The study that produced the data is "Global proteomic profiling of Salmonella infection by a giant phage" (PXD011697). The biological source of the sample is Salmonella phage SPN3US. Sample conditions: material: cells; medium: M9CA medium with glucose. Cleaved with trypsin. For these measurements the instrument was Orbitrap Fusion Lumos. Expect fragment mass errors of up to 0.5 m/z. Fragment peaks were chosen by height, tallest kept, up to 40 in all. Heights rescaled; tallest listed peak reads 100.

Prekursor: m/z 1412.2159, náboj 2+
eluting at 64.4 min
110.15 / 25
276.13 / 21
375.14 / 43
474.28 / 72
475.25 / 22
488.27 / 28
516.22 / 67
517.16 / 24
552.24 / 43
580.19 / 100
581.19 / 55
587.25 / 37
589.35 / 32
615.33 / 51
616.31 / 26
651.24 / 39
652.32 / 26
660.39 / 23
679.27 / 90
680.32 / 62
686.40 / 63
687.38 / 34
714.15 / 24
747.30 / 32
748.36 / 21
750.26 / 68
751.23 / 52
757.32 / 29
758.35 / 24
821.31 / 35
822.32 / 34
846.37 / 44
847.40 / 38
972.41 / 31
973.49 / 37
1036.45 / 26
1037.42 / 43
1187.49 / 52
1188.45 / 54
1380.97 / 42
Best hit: (-17.03)-QLAM(+15.99)HVAASKPEFVKPEDVSADVVEK - very strong, 99%
Mods: cyclisation to pyroglutamate on the N-terminus and oxidation on M4
Molecular formula: C125H199N31O41S
Precursor mass error: +0.4 ppm
Share of listed intensity explained: 46%
Bond coverage: 13 of 25
Neutral mass: 2822.417 Da
Fragment assignments: 276.13 is y2, 375.14 is y3, 474.28 is y4, 589.35 is y5, 660.39 is y6, 747.30 is y7, 846.37 is y8, 1187.49 is y11, 1037.42 is y19^2, 580.19 is b5, 679.27 is b6, 750.26 is b7, 821.31 is b8, 1036.45 is b10, 651.24 is a6, 110.15 is H immonium, 475.25 is y4 13C